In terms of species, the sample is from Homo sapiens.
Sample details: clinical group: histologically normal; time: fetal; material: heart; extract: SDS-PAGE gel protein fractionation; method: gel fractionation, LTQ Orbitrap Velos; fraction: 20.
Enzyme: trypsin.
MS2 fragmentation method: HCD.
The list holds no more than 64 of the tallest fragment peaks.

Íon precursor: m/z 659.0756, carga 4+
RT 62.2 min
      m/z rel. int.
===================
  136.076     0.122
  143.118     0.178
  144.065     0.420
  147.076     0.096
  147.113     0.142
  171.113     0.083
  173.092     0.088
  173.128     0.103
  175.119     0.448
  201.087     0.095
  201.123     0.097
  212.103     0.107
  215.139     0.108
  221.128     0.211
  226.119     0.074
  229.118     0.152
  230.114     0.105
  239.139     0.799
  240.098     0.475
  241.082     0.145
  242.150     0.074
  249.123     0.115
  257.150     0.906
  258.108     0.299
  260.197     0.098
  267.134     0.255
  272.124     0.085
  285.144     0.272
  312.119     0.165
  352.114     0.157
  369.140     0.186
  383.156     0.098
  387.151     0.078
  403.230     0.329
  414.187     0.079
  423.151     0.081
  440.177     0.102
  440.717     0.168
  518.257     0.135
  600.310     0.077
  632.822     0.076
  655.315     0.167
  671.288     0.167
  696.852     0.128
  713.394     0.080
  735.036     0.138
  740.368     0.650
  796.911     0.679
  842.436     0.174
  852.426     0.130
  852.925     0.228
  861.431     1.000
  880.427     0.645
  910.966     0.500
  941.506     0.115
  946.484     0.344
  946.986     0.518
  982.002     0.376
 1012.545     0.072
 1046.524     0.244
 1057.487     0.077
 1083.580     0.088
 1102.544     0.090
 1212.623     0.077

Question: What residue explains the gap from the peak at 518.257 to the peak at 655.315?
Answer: The two peaks differ by 137.058; this matches histidine (H), residue mass 137.059.

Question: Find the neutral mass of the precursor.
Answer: The expression (m/z − 1.00728) × 4 evaluates to 2632.273 Da.

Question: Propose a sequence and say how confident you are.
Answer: (ac)-EIEQEAAVELSQLRDPQHDLDR (confidence 99%)

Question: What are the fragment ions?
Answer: int AV-CO (143.118) | a1 (144.065) | int AV (171.113) | int EA-CO (173.092) | int LS-CO (173.128) | y1 (175.119) | int EA (201.087) | int LS (201.123) | int PQ (226.119) | int VE (229.118) | int EQ-CO (230.114) | int EQ-H2O (240.098) | int QL (242.150) | a2 (257.150) | int EQ (258.108) | b2-H2O (267.134) | int EAA (272.124) | b2 (285.144) | int EQE-H2O (369.140) | int EQE (387.151) | y3 (403.230) | b3 (414.187) | y7++ (440.717) | y4 (518.257) | y10++ (632.822) | y5 (655.315) | b5 (671.288) | y11++ (696.852) | y12++ (740.368) | y13++ (796.911) | y14-H2O++ (852.426) | y14-NH3++ (852.925) | y14++ (861.431) | y7 (880.427) | y15++ (910.966) | y16++ (946.484) | y16++ M+1 (946.986) | y17++ (982.002) | y18++ (1046.524)

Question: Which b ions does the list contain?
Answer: b2, b3 and b5.

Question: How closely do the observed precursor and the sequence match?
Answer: Theoretical m/z 659.0755; mass error +0.2 ppm.

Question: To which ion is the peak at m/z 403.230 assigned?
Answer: The peak at m/z 403.230 is the ion y3, which here means the last 3 residues (LDR), charge 1+.

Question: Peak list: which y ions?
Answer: y1, y3, y4, y5, y7, y10, y11, y12, y13, y14, y15, y16, y17 and y18.